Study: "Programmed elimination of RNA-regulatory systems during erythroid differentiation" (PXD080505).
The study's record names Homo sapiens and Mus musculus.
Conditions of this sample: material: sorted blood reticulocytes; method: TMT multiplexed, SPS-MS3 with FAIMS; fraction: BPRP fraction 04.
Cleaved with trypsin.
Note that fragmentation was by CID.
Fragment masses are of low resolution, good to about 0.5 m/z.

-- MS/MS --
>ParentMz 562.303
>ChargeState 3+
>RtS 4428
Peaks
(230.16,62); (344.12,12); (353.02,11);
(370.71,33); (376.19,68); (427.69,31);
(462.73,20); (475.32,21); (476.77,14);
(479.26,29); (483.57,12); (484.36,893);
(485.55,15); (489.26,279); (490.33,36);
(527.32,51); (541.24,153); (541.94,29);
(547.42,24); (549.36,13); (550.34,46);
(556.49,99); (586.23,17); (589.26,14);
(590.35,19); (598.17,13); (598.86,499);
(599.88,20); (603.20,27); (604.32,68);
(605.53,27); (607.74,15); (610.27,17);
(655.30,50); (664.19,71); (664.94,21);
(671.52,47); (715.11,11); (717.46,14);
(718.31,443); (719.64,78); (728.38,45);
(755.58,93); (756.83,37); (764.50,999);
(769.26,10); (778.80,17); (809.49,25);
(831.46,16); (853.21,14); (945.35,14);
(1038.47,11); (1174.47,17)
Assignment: [TMT6plex]-NMQDLVEDLK[TMT6plex] with a sodium ion in place of a proton (+21.982 Da); the site is not settled
Estimated probability: 90%
Fragment annotation: y1 = 376.19; y5++ = 427.69; y6++ = 484.36; y2 = 489.26; y2 13C = 490.33; b7++ = 541.24; y7++ = 541.94; precursor-H2O+++ = 556.49; b8++ = 598.86; b3 = 603.20; y3 = 604.32; b9++ = 655.30; y9++ = 671.52; b4 = 718.31; y4 = 755.58